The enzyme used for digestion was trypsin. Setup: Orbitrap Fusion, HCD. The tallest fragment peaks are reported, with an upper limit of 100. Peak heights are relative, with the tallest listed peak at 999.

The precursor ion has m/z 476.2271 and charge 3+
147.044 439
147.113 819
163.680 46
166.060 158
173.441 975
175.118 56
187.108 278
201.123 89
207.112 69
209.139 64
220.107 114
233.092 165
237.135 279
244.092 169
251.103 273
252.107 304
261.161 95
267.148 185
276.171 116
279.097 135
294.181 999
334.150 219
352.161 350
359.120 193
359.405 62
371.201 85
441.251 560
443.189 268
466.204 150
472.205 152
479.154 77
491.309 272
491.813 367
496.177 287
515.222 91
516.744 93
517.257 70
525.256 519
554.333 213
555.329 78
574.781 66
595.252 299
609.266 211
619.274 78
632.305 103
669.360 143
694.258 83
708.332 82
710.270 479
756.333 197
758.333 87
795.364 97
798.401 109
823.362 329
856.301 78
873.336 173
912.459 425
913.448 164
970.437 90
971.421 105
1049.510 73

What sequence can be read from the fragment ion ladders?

The precursor sits at m/z 476.2271 with charge 3+, so the neutral mass is 1425.659 Da.

Reading from the C-terminal end, the y series starts at water plus a proton (19.018):
y1 147.113: +128.095 = K
y2 294.181: +147.068 = F
y3 441.251: +147.070 = F
y4 554.333: +113.082 = L/I
y5 669.360: +115.027 = D
y6 798.401: +129.041 = E
y8 1049.510: +251.109 = possibly H + N (order not shown)
MH+ - last y ion: 377.16 = a gap, left open

b ladder, read from the N-terminal end, beginning with a proton (1.007):
b2 279.097: +278.090 = possibly D + Y, or F + M, or M + M(+15.99) (order not shown)
b4 515.222: +236.125 = possibly H + V (order not shown)
b ion 873.336: +358.114 = a gap, left open

Across the two ladders, b 279.097 to the complement of y 1049.510: 99.07 = V
Across the two ladders, b 515.222 to the complement of y 1049.510: 137.06 = H
Across the two ladders, b 515.222 to the complement of y 798.401: 114.05 = N

That gives <278.090>VHNEDLFFK; these steps do not settle the rest. Leu and Ile weigh the same, so both are written L.

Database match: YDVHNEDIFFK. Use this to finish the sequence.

YD accounts for the 278.090 gap (calc. 278.090).
Whole peptide: calculated 1425.656 Da, measured 1425.659.

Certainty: 0.99
Interpreted peaks: y2 at 294.181, y1 at 147.113, y3 at 441.251, y8^2+ at 525.256, internal DVH at 352.161, internal HNED at 496.177, a2 at 251.103, y4 at 554.333, internal NED at 359.120, b7 at 873.336, internal NEDI at 472.205, internal DVHN at 466.204, y5 at 669.360, b2 at 279.097, y2-H2O at 276.171, y6 at 798.401, y10^2+ at 632.305, y8-NH3^2+ at 516.744, b4 at 515.222, y8 at 1049.510